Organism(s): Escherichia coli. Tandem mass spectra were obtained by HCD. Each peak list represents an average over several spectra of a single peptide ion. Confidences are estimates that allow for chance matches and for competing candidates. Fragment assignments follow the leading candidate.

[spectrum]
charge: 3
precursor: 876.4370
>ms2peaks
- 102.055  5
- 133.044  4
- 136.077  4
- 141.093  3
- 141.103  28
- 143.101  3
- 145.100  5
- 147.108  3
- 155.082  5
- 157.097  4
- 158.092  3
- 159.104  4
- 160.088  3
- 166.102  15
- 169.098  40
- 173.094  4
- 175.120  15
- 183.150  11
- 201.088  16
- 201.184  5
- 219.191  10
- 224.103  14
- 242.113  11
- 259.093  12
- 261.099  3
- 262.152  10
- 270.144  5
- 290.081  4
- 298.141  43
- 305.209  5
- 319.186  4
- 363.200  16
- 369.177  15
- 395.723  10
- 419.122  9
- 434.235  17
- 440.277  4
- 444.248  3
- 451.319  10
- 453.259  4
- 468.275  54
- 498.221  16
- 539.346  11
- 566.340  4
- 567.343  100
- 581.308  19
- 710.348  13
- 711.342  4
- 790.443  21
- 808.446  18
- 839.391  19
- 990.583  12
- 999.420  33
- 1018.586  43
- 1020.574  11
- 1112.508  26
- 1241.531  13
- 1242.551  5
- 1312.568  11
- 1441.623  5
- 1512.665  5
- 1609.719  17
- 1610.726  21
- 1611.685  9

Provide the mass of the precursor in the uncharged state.
Neutral mass = 3 × (m/z − 1.00728) = 2626.289 Da.

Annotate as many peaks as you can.
| m/z | ion |
|---|---|
| 102.055 | Imm-E |
| 133.044 | Imm-C(cam) |
| 136.077 | Imm-Y |
| 141.103 | int. PA-CO |
| 155.082 | int. PG |
| 158.092 | y1-NH3 |
| 169.098 | int. PA |
| 173.094 | y3-H2O 2+ |
| 175.120 | y1 |
| 201.088 | int. AE |
| 224.103 | int. PGS-H2O |
| 242.113 | int. PGS |
| 259.093 | int. EE |
| 262.152 | y2 |
| 290.081 | int. C[Carbamidomethyl]E |
| 298.141 | int. PAE |
| 305.209 | whole tag |
| 363.200 | y3 |
| 369.177 | int. PAEA |
| 419.122 | int. C[Carbamidomethyl]EE |
| 434.235 | y4 |
| 440.277 | a1 |
| 468.275 | b1 |
| 498.221 | int. PAEAE |
| 539.346 | a2 |
| 567.343 | b2 |
| 581.308 | y5 |
| 710.348 | y6 |
| 711.342 | y6 M+1 |
| 790.443 | b5-H2O |
| 808.446 | b5 |
| 839.391 | y7 |
| 990.583 | a7 |
| 999.420 | y8 |
| 1018.586 | b7 |
| 1112.508 | y9 |
| 1241.531 | y10 |
| 1242.551 | y10 M+1 |
| 1312.568 | y11 |
| 1441.623 | y12 |
| 1512.665 | y13 |
| 1609.719 | y14 |
| 1610.726 | y14 M+1 |

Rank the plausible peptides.
1. [iTRAQ8plex]-YVPGSPLPAEAELC[Carbamidomethyl]EEFATSR (very high)

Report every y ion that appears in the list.
y1, y2, y3, y4, y5, y6, y7, y8, y9, y10, y11, y12, y13 and y14.

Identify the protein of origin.
Galactonate operon transcriptional repressor (dgoR, P31460), residues 22 to 42.